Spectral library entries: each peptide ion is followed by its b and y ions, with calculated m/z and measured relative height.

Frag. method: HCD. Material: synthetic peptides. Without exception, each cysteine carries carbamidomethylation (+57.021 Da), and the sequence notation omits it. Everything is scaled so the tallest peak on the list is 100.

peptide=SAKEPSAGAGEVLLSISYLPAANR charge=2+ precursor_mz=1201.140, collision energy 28
175.1190 10 y1
287.1714 16 b3
416.2140 66 b4
528.2889 100 y5
641.3729 28 y6
671.3359 9 b7
728.3574 10 b8
799.3945 18 b9
804.4363 14 y7
891.4683 55 y8
985.4585 14 b11
993.5364 77 y20 2+
1004.5524 14 y9
1058.0576 12 y21 2+
1084.5270 14 b12
1091.5844 58 y10
1122.1051 47 y22 2+
1197.6110 11 b13
1204.6685 32 y11
1317.7526 28 y12
1416.8209 25 y13
1510.8112 14 b16
1673.9221 10 y16
1730.9436 20 y17
1873.9906 16 b19
1986.0654 27 y20

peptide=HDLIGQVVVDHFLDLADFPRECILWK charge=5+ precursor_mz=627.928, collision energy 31
147.1128 18 y1
240.1343 15 b4 2+
253.0931 40 b2
268.6450 7 b5 2+
332.6743 13 b6 2+
333.1921 30 y2
360.1991 2 y5 2+
366.1772 60 b3
382.2085 6 b7 2+
446.2762 6 y3
479.2613 69 b4
536.2827 35 b5
551.2973 13 y8 2+
607.3198 7 b11 2+
624.8315 45 y9 2+
664.3413 100 b6
680.8541 4 b12 2+
682.3450 27 y10 2+
687.3522 24 y16 3+
717.8635 20 y11 2+
725.6946 16 y17 3+
758.7174 54 y18 3+
763.3989 31 b20 3+
763.4097 31 b7
774.4056 20 y12 2+
791.7402 72 y19 3+
794.9095 13 b14 2+
824.7630 27 y20 3+
831.9191 15 y13 2+
888.4611 22 y14 2+
961.9953 17 y15 2+
1030.5248 6 y16 2+
1088.0382 5 y17 2+
1137.5724 5 y18 2+

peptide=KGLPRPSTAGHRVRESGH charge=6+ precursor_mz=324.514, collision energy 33
156.0768 100 y1
186.1237 33 b2
213.0982 10 y2
276.6844 15 b5 2+
299.2078 5 b3
300.1302 4 y3
326.5056 9 y8 3+
342.6748 8 y6 2+
345.5128 31 y9 3+
368.7269 3 b7 2+
369.1918 27 y10 3+
402.8744 6 y11 3+
420.2424 8 b12 3+
420.7254 6 y7 2+
429.1729 5 y4
489.2548 4 y8 2+
517.7656 6 y9 2+
553.2841 13 y10 2+
603.8080 8 y11 2+
647.3240 15 y12 2+

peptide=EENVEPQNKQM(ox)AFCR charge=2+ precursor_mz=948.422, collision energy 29
175.1190 6 y1
259.0925 16 b2
335.1496 13 y2
373.1354 54 b3
472.2038 32 b4
482.2180 10 y3
535.7471 3 y8 2+
553.2551 14 y4
601.2464 18 b5
648.3028 94 y10 2+
700.2905 10 y5
712.8241 10 y11 2+
762.3583 8 y12 2+
819.3798 16 y13 2+
826.3577 3 b7
828.3491 18 y6
883.9011 7 y14 2+
940.4007 27 b8
956.4441 8 y7
1070.4869 12 y8
1196.5542 3 b10
1198.5455 6 y9
1295.5984 100 y10
1424.6410 22 y11

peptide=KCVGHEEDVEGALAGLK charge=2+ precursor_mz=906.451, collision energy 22
260.1969 4 y2
289.1329 5 b2
317.2183 10 y3
388.2013 9 b3
388.2554 10 y4
582.2817 10 b5
629.3981 7 y7
711.3243 11 b6
712.8274 5 b13 2+
748.3459 7 b14 2+
776.8566 19 b15 2+
833.3987 43 b16 2+
840.3669 5 b7
842.4040 100 y16 2+
857.5091 19 y9
955.3938 19 b8
972.5360 6 y10
1101.5786 9 y11
1183.5048 11 b10
1230.6212 8 y12
1311.5634 6 b12
1367.6802 6 y13
1424.6475 16 b13
1495.6846 7 b14
1523.7700 9 y15

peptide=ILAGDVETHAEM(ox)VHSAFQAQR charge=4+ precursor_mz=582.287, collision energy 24
175.1190 1 y1
227.1754 16 b2
298.2125 1 b3
303.1775 1 y2
355.2340 1 b4
470.2609 1 b5
472.7385 1 y8 2+
507.2452 1 b14 3+
509.9089 1 y13 3+
543.5914 1 y14 3+
586.6057 1 y15 3+
595.7904 1 y10 2+
619.6285 2 y16 3+
649.3416 1 y5
657.9708 2 y17 3+
660.3117 1 y11 2+
676.9779 12 y18 3+
695.8303 2 y12 2+
700.6570 100 y19 3+
718.0091 1 b20 3+
720.3787 1 y6
738.3516 22 y20 3+
760.3641 1 b14 2+
764.3597 2 y13 2+
807.4108 2 y7
814.8835 2 y14 2+
879.4048 1 y15 2+
928.9390 1 y16 2+
944.4697 1 y8
1014.9633 1 y18 2+

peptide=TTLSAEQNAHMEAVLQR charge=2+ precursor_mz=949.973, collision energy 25
175.1190 66 y1
416.2616 100 y3
586.3671 69 y5
713.3488 66 y12 2+
715.4097 40 y6
748.8674 63 y13 2+
792.3834 54 y14 2+
846.4502 67 y7
848.9254 56 y15 2+
916.4371 45 b9
983.5091 64 y8
1053.4960 34 b10
1168.5891 78 y10
1184.5365 37 b11
1296.6477 69 y11
1384.6162 36 b13
1425.6903 43 y12
1483.6846 51 b14
1724.8273 34 b16

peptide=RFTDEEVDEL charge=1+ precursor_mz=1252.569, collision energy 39
304.1768 5 b2
405.2245 14 b3
520.2514 100 b4
604.2825 12 y5
649.2940 13 b5
733.3250 40 y6
778.3366 16 b6
877.4050 8 b7
992.4319 43 b8
1121.4746 5 b9

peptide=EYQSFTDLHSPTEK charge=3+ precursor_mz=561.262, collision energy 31
147.1128 19 y1
189.1052 1 y3 2+
276.1554 7 y2
293.1132 7 b2
349.6770 15 y6 2+
377.2031 5 y3
406.2191 30 y7 2+
421.1718 2 b3
463.7325 20 y8 2+
474.2558 35 y4
508.2038 1 b4
514.2563 76 y9 2+
561.2878 55 y5
587.7906 45 y10 2+
631.3066 100 y11 2+
695.3359 11 y12 2+
698.3468 36 y6
776.8676 1 y13 2+
811.4308 14 y7
926.4578 16 y8
1027.5055 20 y9
1174.5739 4 y10
1208.5219 1 b10
1261.6060 3 y11

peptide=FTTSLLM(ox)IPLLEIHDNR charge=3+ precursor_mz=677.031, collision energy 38
175.1190 5 y1
249.1234 13 b2
271.1275 5 y4 2+
289.1619 44 y2
327.6695 2 y5 2+
392.1908 2 y6 2+
404.1888 9 y3
437.2031 1 b4
448.7329 4 y7 2+
505.2749 4 y8 2+
541.2477 20 y4
553.8013 21 y9 2+
610.3433 3 y10 2+
654.3318 22 y5
663.3712 1 b6
740.4030 1 y12 2+
783.3744 24 y6
896.4584 26 y7
1009.5425 10 y8
1106.5953 100 y9
1219.6793 11 y10
1366.7147 2 y11

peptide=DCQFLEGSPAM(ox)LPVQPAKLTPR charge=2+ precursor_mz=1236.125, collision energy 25
272.1717 28 y2
373.2194 28 y3
486.3035 26 y4
551.1918 29 b4
664.2759 24 b5
767.9423 28 y14 2+
782.4883 46 y7
793.3185 30 b6
811.4584 21 y15 2+
839.9691 31 y16 2+
910.5469 19 y8
937.3720 44 b8
1106.6681 100 y10
1178.6112 36 y21 2+
1365.5813 30 b12
1534.8774 78 y14

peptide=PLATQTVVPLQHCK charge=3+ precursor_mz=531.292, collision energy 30
147.1128 5 y1
211.1441 10 b2
282.1812 5 b3
307.1435 5 y2
383.2289 5 b4
391.7025 49 y6 2+
441.2367 8 y7 2+
444.2024 10 y3
511.2875 12 b5
572.2609 8 y4
612.3351 26 b6
655.8479 3 y11 2+
685.3450 7 y5
691.3665 7 y12 2+
711.4036 15 b7
723.3821 2 b13 2+
747.9085 2 y13 2+
782.3978 100 y6
810.4720 4 b8
881.4662 17 y7
980.5346 3 y8
1081.5823 2 y9

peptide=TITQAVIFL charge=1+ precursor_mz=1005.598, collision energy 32
215.1390 32 b2
279.1703 14 y2
316.1867 14 b3
444.2453 21 b4
515.2824 100 b5
614.3508 51 b6
727.4349 11 b7
874.5033 2 b8

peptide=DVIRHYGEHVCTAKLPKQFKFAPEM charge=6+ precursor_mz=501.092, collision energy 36
150.0583 100 y1
215.1026 7 b2
279.1009 1 y2
311.1770 5 b5 2+
328.1867 1 b3
369.8492 3 b9 3+
376.1537 1 y3
392.7086 1 b6 2+
421.2194 2 b7 2+
456.2155 2 b11 3+
484.2878 5 b4
485.7407 4 b8 2+
554.2701 30 b9 2+
593.9702 6 b15 3+
603.8044 12 b10 2+
621.3467 11 b5
669.0194 2 b17 3+
683.8197 3 b11 2+
711.7056 2 b18 3+
734.3435 2 b12 2+
760.7284 1 b19 3+
769.8621 4 b13 2+
784.4100 3 b6
833.9095 5 b14 2+
890.4516 3 b15 2+
970.4741 5 b8